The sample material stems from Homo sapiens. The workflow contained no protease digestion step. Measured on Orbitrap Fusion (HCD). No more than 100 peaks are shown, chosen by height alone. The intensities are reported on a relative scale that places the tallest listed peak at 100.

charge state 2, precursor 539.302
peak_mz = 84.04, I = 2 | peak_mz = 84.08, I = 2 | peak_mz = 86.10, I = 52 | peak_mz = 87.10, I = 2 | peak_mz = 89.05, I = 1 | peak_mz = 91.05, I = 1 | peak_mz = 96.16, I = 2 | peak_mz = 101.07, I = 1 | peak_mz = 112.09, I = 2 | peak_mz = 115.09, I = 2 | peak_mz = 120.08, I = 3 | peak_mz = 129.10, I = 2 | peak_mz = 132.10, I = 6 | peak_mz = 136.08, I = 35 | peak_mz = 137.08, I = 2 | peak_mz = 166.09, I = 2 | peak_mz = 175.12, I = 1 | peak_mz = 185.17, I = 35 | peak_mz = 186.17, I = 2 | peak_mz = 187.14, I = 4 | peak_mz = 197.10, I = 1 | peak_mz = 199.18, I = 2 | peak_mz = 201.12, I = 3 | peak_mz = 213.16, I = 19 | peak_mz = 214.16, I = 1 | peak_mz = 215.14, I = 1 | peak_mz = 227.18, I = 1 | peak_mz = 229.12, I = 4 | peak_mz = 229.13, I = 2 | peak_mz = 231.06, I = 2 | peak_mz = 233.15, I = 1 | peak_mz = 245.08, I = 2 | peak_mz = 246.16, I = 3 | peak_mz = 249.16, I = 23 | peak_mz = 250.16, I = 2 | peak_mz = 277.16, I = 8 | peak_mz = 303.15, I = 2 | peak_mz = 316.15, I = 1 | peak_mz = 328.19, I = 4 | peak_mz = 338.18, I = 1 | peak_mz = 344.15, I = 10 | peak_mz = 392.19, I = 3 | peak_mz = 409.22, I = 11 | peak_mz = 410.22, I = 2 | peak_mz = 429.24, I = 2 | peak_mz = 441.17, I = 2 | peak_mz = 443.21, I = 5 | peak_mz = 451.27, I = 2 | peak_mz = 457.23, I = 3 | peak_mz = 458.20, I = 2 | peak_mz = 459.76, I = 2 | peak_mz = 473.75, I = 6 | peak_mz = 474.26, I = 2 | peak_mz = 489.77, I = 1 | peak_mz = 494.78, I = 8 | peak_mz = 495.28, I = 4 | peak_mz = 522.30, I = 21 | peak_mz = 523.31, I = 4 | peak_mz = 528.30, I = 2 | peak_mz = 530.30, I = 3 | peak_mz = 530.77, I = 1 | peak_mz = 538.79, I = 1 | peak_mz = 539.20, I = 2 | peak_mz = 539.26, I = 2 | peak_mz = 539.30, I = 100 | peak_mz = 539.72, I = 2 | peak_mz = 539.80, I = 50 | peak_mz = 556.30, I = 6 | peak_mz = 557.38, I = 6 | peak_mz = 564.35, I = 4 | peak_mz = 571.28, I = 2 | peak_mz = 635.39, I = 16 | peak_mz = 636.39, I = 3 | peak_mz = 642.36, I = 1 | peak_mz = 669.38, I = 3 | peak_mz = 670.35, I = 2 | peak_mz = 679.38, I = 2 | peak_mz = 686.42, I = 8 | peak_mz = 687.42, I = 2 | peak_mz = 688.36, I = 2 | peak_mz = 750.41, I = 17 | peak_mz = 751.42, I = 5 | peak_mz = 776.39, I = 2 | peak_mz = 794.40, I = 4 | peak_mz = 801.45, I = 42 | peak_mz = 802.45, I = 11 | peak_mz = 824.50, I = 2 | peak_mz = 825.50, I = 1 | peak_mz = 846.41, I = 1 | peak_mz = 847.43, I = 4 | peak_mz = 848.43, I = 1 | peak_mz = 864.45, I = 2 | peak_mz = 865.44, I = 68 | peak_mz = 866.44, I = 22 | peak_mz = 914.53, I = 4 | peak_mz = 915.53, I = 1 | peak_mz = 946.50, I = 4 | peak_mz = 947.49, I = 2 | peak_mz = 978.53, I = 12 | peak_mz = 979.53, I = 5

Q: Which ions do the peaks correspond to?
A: 246.16 y2; 409.22 y3; 522.30 y4; 635.39 y5; 750.41 y6; 865.44 y7; 978.53 y8; 489.77 y8++; 213.16 b2; 328.19 b3; 443.21 b4; 556.30 b5; 669.38 b6; 494.78 b8++; 229.13 y2-NH3; 392.19 y3-NH3; 847.43 y7-H2O; 185.17 a2; 528.30 a5; 530.30 precursor-H2O++; 539.30 precursor++; 199.18 internal-II-CO; 201.12 internal-LD-CO; 227.18 internal-II; 229.12 internal-LD; 231.06 internal-DD; 249.16 internal-IY-CO; 277.16 internal-IY; 344.15 internal-LDD; 457.23 internal-LDDI; 86.10 imm. L/I; 112.09 imm. R-NH3; 136.08 imm. Y; 87.10 imm. L/I isotope; 137.08 imm. Y isotope; 186.17 a2 isotope; 214.16 b2 isotope; 250.16 internal-IY-CO isotope; 410.22 y3 isotope; 495.28 b8++ isotope; 523.31 y4 isotope; 539.80 precursor++ isotope; 636.39 y5 isotope; 751.42 y6 isotope; 848.43 y7-H2O isotope; 866.44 y7 isotope; 979.53 y8 isotope

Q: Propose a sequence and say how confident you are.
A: VLDDIIYRA
Confidence: 99%